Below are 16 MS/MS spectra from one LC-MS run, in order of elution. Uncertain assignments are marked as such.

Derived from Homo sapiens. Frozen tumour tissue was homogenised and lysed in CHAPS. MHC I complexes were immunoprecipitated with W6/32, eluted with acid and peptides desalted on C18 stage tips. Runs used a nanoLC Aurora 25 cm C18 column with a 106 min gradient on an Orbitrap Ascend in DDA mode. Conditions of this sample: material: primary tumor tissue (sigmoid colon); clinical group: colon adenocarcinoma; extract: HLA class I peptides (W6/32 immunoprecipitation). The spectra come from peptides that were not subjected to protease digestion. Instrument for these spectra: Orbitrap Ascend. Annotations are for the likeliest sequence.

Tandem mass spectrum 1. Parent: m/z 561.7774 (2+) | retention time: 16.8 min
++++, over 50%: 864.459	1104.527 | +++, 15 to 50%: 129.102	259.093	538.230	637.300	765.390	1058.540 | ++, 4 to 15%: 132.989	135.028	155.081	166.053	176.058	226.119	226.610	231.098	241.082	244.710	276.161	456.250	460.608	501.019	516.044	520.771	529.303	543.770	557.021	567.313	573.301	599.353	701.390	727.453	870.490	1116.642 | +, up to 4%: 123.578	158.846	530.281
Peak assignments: 166.053 (y1); 538.230 (y4); 637.300 (y5); 765.390 (y6); 864.459 (y7); 259.093 (b2); 573.301 (y5-64); 701.390 (y6-64); 241.082 (b2-18); 567.313 (b5-18); 231.098 (a2)
Possible sequences:
  EEVKVSREM[Oxidation] (prob. 0.99)
Molecular formula: C45H79N13O18S; Mass error: +1.4 ppm; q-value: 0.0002; Protein: T-complex protein 1 subunit zeta (CCT6A, P40227); Taxon: Homo sapiens

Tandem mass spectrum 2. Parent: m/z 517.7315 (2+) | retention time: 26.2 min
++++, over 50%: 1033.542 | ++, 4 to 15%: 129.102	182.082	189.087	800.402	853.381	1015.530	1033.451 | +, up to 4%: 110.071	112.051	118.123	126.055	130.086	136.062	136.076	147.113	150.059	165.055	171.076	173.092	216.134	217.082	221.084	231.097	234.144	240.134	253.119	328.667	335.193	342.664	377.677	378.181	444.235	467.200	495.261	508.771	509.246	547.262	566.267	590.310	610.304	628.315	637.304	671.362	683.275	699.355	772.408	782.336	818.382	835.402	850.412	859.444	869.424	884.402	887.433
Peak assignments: 182.082 (y1); 253.119 (y2); 818.382 (y8); 217.082 (b2); 683.275 (b7); 853.381 (b9); 189.087 (a2); 110.071 (immonium H); 136.076 (immonium Y)
Possible sequences:
  SEGSAHNVAY (prob. 0.90)
Molecular formula: C43H63N13O17; Mass error: +1.9 ppm; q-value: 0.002; Protein: Histone-lysine N-methyltransferase 2A (KMT2A, Q03164); Taxon: Homo sapiens

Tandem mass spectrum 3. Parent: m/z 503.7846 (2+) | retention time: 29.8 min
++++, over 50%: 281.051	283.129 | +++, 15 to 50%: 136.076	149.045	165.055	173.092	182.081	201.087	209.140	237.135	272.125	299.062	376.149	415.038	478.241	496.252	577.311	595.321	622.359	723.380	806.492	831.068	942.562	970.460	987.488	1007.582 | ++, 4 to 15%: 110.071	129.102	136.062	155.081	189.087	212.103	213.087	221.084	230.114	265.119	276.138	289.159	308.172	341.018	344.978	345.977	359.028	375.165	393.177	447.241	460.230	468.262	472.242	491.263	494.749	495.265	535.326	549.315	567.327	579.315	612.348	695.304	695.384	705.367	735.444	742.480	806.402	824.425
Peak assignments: 535.326 (y4); 622.359 (y5); 735.444 (y6); 806.492 (y7); 468.262 (y8(2+)); 201.087 (b2); 272.125 (b3); 472.242 (b5); 742.480 (y7-64); 173.092 (a2); 495.265 (precursor-17(2+))
Possible sequences:
  AEALSKM[Oxidation]KL (prob. 0.90)
Molecular formula: C43H79N11O14S; Mass error: +1.8 ppm; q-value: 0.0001; Protein: DNA replication licensing factor MCM5 (MCM5, P33992); Taxon: Homo sapiens
Likely interfering peptide: HVASTVQTY, charge 2, m/z 503.25; its peaks: 182.081 (y1); 237.135 (b2); 283.129 (y2); 308.172 (b3); 496.252 (b5); 595.321 (b6); 723.380 (b7); 824.425 (b8)

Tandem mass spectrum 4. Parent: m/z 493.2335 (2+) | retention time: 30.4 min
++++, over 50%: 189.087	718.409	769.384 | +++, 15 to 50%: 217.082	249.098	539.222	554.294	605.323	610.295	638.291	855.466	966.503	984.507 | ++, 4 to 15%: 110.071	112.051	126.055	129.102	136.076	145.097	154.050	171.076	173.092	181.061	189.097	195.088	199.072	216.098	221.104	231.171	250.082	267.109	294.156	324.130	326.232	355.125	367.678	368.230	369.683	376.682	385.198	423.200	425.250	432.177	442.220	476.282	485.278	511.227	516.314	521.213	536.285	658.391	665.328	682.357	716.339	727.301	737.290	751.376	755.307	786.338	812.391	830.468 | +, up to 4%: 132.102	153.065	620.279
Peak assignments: 132.102 (y1); 231.171 (y2); 368.230 (y3); 425.250 (y4); 554.294 (y5); 682.357 (y6); 769.384 (y7); 385.198 (y7(2+)); 217.082 (b2); 432.177 (b4); 755.307 (b7); 536.285 (y5-18); 665.328 (y6-17); 751.376 (y7-18); 376.682 (y7-17(2+)); 199.072 (b2-18); 737.290 (b7-18); 189.087 (a2); 727.301 (a7); 294.156 (GHV internal); 324.130 (EGH internal); 423.200 (EGHV internal); 110.071 (immonium H)
Possible sequences:
  SESQEGHVL (prob. 0.99)
Molecular formula: C40H64N12O17; Mass error: +1.2 ppm; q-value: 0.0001; Protein: Putative transcription factor Ovo-like 1 (OVOL1, O14753); Taxon: Homo sapiens

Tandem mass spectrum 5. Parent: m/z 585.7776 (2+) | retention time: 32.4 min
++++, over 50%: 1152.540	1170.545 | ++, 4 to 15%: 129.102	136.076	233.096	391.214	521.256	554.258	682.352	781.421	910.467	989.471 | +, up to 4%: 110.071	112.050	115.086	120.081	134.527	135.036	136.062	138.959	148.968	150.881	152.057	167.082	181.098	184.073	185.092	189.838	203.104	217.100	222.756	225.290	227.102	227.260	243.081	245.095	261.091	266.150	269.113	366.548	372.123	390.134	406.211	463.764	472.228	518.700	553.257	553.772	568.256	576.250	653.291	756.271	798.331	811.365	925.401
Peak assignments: 269.113 (y2); 554.258 (y4); 682.352 (y5); 781.421 (y6); 391.214 (y6(2+)); 910.467 (y7); 521.256 (y8(2+)); 261.091 (b2); 390.134 (b3); 989.471 (b8); 243.081 (b2-18); 372.123 (b3-18); 233.096 (a2); 1170.545 (precursor); 136.076 (immonium Y)
Possible sequences:
  EMEVKRESY (prob. 0.99)
Molecular formula: C49H79N13O18S; Mass error: +1.7 ppm; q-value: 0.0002; Protein: UBX domain-containing protein 4 (UBXN4, Q92575); Taxon: Homo sapiens

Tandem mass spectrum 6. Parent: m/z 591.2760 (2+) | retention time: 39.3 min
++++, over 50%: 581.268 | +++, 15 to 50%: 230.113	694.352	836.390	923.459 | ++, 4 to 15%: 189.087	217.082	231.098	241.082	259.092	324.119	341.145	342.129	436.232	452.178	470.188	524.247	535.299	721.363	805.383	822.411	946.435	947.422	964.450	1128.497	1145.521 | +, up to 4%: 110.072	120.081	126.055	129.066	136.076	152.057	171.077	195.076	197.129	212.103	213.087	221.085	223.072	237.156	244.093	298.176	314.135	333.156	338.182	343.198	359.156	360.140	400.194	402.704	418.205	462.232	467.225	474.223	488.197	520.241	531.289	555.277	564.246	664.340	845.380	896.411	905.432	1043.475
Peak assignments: 338.182 (y2); 467.225 (y3); 524.247 (y4); 581.268 (y5); 694.352 (y6); 822.411 (y7); 923.459 (y8); 462.232 (y8(2+)); 259.092 (b2); 360.140 (b3); 488.197 (b4); 564.246 (y5-17); 805.383 (y7-17); 402.704 (y7-18(2+)); 241.082 (b2-18); 342.129 (b3-18); 470.188 (b4-18); 231.098 (a2); 212.103 (TQ-18 internal); 230.113 (TQ internal); 244.093 (GGE internal); 341.145 (ETQ-18 internal); 343.198 (TQI internal); 359.156 (ETQ internal); 400.194 (GGER internal); 136.076 (immonium Y)
Possible sequences:
  EETQIGGERY (prob. 0.99)
Molecular formula: C49H76N14O20; Mass error: +1.2 ppm; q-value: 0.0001; Protein: T-complex protein 1 subunit eta (CCT7, Q99832); Taxon: Homo sapiens
Likely interfering peptide: SEQDGEVNRF, charge 2, m/z 590.77; its peaks: 217.082 (b2); 436.232 (y3); 535.299 (y4); 664.340 (y5); 721.363 (y6); 836.390 (y7); 964.450 (y8)

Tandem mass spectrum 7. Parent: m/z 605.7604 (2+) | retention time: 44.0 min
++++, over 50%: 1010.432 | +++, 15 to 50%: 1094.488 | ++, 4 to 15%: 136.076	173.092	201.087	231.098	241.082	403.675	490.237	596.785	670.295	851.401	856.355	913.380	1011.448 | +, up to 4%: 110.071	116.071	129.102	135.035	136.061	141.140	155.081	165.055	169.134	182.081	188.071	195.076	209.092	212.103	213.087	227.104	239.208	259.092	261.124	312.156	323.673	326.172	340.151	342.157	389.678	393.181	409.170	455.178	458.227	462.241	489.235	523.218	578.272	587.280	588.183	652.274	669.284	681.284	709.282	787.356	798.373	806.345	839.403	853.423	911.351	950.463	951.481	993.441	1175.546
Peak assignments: 342.157 (y2); 670.295 (y5); 856.355 (y7); 913.380 (y8); 1010.432 (y9); 201.087 (b2); 523.218 (b6-18); 173.092 (a2); 155.081 (PG internal); 209.092 (EP-18 internal); 212.103 (PGG internal); 227.104 (EP internal); 110.071 (immonium H)
Possible sequences:
  AEPGGEAQEHW (prob. 0.99)
Molecular formula: C52H71N15O19; Mass error: +1.0 ppm; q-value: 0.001; Protein: Retinoic acid-induced protein 1 (RAI1, Q7Z5J4); Taxon: Homo sapiens

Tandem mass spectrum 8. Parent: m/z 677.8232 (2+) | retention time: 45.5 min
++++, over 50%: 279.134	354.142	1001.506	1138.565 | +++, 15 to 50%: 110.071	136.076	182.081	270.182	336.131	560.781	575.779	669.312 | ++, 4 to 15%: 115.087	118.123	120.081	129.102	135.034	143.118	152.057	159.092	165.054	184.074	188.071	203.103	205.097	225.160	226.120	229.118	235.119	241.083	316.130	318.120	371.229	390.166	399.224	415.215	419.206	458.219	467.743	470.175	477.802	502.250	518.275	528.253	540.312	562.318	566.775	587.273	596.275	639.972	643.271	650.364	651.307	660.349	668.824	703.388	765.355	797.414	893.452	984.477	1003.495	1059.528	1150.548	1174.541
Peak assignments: 205.097 (y1); 1001.506 (y8); 1138.565 (y9); 354.142 (b3); 651.307 (b6); 765.355 (b7); 893.452 (b8); 1150.548 (b10); 575.779 (b10(2+)); 316.130 (y2-18); 984.477 (y8-17); 560.781 (y9-18(2+)); 336.131 (b3-18); 1003.495 (b9-18); 502.250 (b9-18(2+)); 566.775 (b10-18(2+)); 668.824 (precursor-18(2+)); 669.312 (precursor-17(2+)); 235.119 (HP internal); 540.312 (PSINK internal); 110.071 (immonium H); 159.092 (immonium W)
Possible sequences:
  SEHPSINKQEW (prob. 0.99)
Molecular formula: C59H87N17O20; Mass error: +0.4 ppm; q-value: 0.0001; Protein: snRNA-activating protein complex subunit 4 (SNAPC4, Q5SXM2); Taxon: Homo sapiens

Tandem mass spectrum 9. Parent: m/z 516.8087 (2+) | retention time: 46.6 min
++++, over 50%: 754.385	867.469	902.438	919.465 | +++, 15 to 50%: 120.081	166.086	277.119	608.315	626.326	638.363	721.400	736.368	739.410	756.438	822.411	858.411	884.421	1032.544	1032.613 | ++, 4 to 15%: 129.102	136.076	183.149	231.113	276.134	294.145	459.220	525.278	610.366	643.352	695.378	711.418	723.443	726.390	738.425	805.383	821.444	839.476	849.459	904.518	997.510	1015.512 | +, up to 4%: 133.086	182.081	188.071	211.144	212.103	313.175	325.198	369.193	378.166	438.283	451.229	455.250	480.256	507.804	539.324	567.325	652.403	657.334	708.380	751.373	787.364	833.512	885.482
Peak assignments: 182.081 (y1); 904.518 (y8); 539.324 (b5); 652.403 (b6); 723.443 (b7); 833.512 (b8-18); 507.804 (precursor-18(2+)); 1032.613 (precursor); 136.076 (immonium Y)
Possible sequences:
  KAPELLAKY (prob. 0.50)
  KPAELIAKY (prob. 0.35)
Another sequence also explains some of the peaks.
Likely interfering peptide: LPAREATQF, charge 2, m/z 516.78; its peaks: 166.086 (y1); 211.144 (b2); 294.145 (y2); 438.283 (b4); 567.325 (b5); 638.363 (b6); 739.410 (b7); 751.373 (y6); 822.411 (y7); 867.469 (b8); 919.465 (y8)

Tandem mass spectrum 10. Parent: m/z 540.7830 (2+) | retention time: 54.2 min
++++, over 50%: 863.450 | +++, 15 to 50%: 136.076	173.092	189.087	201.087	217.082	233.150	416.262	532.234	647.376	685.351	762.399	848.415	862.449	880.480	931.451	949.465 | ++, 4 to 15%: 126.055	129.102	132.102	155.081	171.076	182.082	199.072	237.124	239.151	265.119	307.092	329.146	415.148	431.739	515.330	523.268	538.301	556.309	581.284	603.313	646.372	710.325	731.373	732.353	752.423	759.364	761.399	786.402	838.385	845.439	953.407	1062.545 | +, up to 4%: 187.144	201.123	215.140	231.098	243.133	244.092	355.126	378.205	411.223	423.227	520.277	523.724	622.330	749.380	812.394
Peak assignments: 132.102 (y1); 233.150 (y2); 752.423 (y6); 880.480 (y7); 201.087 (b2); 329.146 (b3); 556.309 (b5); 685.351 (b6); 848.415 (b7); 949.465 (b8); 215.140 (y2-18); 378.205 (y3-18); 863.450 (y7-17); 431.739 (y7-18(2+)); 538.301 (b5-18); 931.451 (b8-18); 173.092 (a2); 237.124 (YT-28 internal); 265.119 (YT internal); 520.277 (KVEY internal); 136.076 (immonium Y)
Possible sequences:
  AEQKVEYTL (prob. 0.99)
Molecular formula: C48H77N11O17; Mass error: +1.4 ppm; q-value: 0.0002; Protein: Eukaryotic translation initiation factor 4 gamma 1 (EIF4G1, Q04637); Taxon: Homo sapiens
Likely interfering peptide: SETDMVRQI, charge 2, m/z 539.76; its peaks: 217.082 (b2); 416.262 (y3); 515.330 (y4); 646.372 (y5); 761.399 (y6); 862.449 (y7)

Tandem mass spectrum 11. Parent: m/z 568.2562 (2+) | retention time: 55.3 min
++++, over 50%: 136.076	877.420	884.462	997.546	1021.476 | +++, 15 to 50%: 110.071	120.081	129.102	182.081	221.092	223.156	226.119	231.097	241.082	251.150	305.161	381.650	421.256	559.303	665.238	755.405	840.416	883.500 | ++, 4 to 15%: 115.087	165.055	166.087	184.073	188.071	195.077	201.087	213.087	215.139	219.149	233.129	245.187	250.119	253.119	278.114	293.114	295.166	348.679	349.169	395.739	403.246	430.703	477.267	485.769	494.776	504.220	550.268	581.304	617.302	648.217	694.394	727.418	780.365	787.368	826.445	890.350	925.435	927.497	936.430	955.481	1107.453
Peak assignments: 182.081 (y1); 504.220 (y4); 617.302 (y5); 780.365 (y6); 877.420 (y7); 278.114 (y2-18); 430.703 (y7-17(2+)); 241.082 (b2-18); 231.097 (a2); 110.071 (immonium H); 136.076 (immonium Y)
Possible sequences:
  EEPYIHANY (prob. 0.99)
Molecular formula: C52H70N12O17; Mass error: -0.3 ppm; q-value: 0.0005; Protein: DNA topoisomerase 2-binding protein 1 (TOPBP1, Q92547); Taxon: Homo sapiens

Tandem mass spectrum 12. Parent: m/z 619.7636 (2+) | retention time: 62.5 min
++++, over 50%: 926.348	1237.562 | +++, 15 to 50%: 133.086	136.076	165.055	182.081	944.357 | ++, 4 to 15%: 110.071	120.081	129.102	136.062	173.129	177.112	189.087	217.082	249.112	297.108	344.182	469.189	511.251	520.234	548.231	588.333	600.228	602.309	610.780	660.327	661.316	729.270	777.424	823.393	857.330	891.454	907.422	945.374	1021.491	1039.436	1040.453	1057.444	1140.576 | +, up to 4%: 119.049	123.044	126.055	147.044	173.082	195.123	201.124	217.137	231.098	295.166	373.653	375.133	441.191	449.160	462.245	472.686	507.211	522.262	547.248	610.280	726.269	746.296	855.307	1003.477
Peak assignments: 182.081 (y1); 295.166 (y2); 469.189 (b4); 600.228 (b5); 729.270 (b6); 857.330 (b7); 944.357 (b8); 472.686 (b8(2+)); 1057.444 (b9); 926.348 (b8-18); 1039.436 (b9-18); 441.191 (a4); 110.071 (immonium H); 136.076 (immonium Y)
Possible sequences:
  AEMHMEQSLY (prob. 0.99)
Molecular formula: C52H79N13O18S2; Mass error: +1.5 ppm; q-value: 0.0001; Protein: Sickle tail protein homolog (KIAA1217, Q5T5P2); Taxon: Homo sapiens

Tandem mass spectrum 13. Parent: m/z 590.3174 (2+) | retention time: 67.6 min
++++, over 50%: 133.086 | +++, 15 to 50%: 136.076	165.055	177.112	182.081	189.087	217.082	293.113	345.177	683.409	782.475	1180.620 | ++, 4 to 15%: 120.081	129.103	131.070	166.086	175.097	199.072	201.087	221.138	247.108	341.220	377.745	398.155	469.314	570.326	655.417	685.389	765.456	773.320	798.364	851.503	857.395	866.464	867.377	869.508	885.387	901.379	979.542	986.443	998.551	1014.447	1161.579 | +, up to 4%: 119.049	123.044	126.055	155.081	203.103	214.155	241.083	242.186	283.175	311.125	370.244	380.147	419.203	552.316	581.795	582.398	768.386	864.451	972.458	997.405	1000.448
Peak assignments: 182.081 (y1); 311.125 (y2); 398.155 (y3); 866.464 (y7); 979.542 (y8); 201.087 (b2); 570.326 (b5); 683.409 (b6); 782.475 (b7); 869.508 (b8); 998.551 (b9); 293.113 (y2-18); 380.147 (y3-18); 552.316 (b5-18); 765.456 (b7-17); 851.503 (b8-18); 655.417 (a6); 341.220 (QIV internal); 370.244 (IKQ internal); 469.314 (KQIV internal); 136.076 (immonium Y)
Possible sequences:
  AEIKQIVSEY (prob. 0.99)
Molecular formula: C53H86N12O18; Mass error: +1.6 ppm; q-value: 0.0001; Protein: Coiled-coil domain-containing protein 93 (CCDC93, Q567U6); Taxon: Homo sapiens

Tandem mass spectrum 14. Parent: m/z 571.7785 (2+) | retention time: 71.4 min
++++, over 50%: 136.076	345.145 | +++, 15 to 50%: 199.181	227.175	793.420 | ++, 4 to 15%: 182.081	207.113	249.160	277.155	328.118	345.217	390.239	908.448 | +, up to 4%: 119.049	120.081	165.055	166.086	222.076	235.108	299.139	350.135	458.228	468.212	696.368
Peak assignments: 166.086 (y1); 696.368 (y6); 793.420 (y7); 908.448 (y8); 235.108 (b2); 350.135 (b3); 207.113 (a2); 120.081 (immonium F)
Possible sequences:
  SFDPSTRSVF (prob. 0.90)
Molecular formula: C51H75N13O17; Mass error: +1.8 ppm; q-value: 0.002; Protein: Cadherin-related family member 1 (CDHR1, Q96JP9); Taxon: Homo sapiens

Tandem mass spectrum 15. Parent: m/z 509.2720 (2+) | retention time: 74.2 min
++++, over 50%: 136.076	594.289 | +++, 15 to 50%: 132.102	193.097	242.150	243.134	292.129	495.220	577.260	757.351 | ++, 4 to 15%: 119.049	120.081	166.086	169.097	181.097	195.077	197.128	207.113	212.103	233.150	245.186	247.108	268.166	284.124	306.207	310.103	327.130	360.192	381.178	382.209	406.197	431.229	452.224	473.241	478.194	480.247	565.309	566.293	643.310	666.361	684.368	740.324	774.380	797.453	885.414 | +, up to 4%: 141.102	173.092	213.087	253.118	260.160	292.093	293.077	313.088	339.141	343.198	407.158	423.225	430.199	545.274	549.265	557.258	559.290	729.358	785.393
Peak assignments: 132.102 (y1); 233.150 (y2); 242.150 (y4(2+)); 684.368 (y6); 797.453 (y7); 785.393 (b7); 666.361 (y6-18); 193.097 (a2); 339.141 (NSH internal); 452.224 (INSH internal); 136.076 (immonium Y)
Possible sequences:
  GYINSHITI (prob. 0.98)
Molecular formula: C46H72N12O14; Mass error: +0.3 ppm; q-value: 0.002; Protein: Macrophage-stimulating protein receptor (MST1R, Q04912); Taxon: Homo sapiens

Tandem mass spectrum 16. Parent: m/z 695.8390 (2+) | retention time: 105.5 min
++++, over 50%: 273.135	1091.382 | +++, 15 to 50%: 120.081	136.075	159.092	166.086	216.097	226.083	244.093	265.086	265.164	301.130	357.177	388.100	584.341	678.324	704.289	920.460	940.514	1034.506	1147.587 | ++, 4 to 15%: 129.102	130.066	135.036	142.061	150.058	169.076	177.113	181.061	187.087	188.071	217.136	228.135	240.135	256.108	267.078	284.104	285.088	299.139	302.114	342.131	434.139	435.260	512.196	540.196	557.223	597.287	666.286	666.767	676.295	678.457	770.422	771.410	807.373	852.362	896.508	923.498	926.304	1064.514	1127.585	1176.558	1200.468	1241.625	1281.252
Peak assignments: 150.058 (y1); 265.086 (y2); 678.324 (y5); 807.373 (y6); 920.460 (y7); 1034.506 (y8); 1147.587 (y9); 244.093 (b2); 357.177 (b3); 940.514 (b8); 1241.625 (b10); 226.083 (b2-18); 923.498 (b8-17); 216.097 (a2); 159.092 (immonium W)
Possible sequences:
  NEINLEKVWDM (prob. 0.99)
Molecular formula: C61H95N15O20S; Mass error: +2.6 ppm; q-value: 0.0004; Protein: Kinetochore-associated protein 1 (KNTC1, P50748); Taxon: Homo sapiens